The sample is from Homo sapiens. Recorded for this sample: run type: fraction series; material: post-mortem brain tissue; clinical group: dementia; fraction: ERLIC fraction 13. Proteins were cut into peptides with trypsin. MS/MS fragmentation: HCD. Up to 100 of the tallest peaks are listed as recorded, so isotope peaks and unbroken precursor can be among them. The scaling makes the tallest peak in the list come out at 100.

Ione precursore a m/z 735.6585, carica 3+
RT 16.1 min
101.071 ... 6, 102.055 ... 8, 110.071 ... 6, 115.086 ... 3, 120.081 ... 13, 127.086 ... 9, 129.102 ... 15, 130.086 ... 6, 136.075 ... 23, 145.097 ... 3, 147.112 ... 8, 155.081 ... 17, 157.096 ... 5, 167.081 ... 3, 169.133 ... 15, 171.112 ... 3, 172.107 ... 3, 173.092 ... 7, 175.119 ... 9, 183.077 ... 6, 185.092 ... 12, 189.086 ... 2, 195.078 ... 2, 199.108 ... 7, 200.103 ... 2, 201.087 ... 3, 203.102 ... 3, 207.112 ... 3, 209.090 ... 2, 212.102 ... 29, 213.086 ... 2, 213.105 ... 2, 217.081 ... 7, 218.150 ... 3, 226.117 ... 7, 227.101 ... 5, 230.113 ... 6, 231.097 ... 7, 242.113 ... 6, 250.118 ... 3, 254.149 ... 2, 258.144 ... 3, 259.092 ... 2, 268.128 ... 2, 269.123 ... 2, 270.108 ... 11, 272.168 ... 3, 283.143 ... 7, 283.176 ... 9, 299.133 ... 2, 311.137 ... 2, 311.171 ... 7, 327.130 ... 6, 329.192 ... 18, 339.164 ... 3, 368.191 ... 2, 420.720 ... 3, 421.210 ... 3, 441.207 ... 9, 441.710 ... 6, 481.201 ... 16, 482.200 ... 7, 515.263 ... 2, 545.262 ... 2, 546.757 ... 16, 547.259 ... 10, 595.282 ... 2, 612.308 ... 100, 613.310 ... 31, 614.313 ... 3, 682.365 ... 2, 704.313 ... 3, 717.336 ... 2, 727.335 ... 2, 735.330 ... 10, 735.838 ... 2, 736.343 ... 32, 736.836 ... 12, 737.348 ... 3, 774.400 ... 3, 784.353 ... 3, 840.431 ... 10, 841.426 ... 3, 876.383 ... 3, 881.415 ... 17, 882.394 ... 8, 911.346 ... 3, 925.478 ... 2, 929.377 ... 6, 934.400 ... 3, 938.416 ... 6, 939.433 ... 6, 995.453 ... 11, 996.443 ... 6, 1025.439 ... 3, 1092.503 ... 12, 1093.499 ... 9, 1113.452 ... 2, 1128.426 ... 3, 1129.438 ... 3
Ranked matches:
1) GGPVGC[+57.0215]SEAGGPSPGGPGDPGEGPR | secure
Mods: carbamidomethylation on C6; Chemical formula: C89H137N29O35S; Monoisotopic mass: 2203.9553 Da; Precursor mass error: -0.7 ppm; Matched intensity: 50%; Bonds covered: 14 of 24; Source protein: Aspartate beta-hydroxylase domain-containing protein 1 (ASPHD1, Q5U4P2); Protein positions: 117-141; Protein's organism: Homo sapiens; Order taken from the database: G1-P3, C6-G11, P12-S13, G21-E22
Identified fragments: imm E at 102.055, y1 at 175.119, b3 at 212.102, b3 isotope at 213.105, int. GPS at 242.113, int. GPV at 254.149, int. GGPG at 269.123, int. PGD at 270.108, y2 at 272.168, a4 at 283.176, int. GGPS at 299.133, b4 at 311.171, int. GPGD at 327.130, y3 at 329.192, int. GPSP at 339.164, b5 at 368.191, y9++ at 441.207, y9++ isotope at 441.710, int. PGGPGD at 481.201, int. PGGPGD isotope at 482.200, y5 at 515.263, y12++ at 546.757, y12++ isotope at 547.259, y6-NH3 at 595.282, y6 at 612.308, y6 isotope at 613.310, y6 2nd isotope at 614.313, y7 at 727.335, y8 at 784.353, y9 at 881.415, b11 at 929.377, y11 at 995.453, y12 at 1092.503, y12 isotope at 1093.499, b13 at 1113.452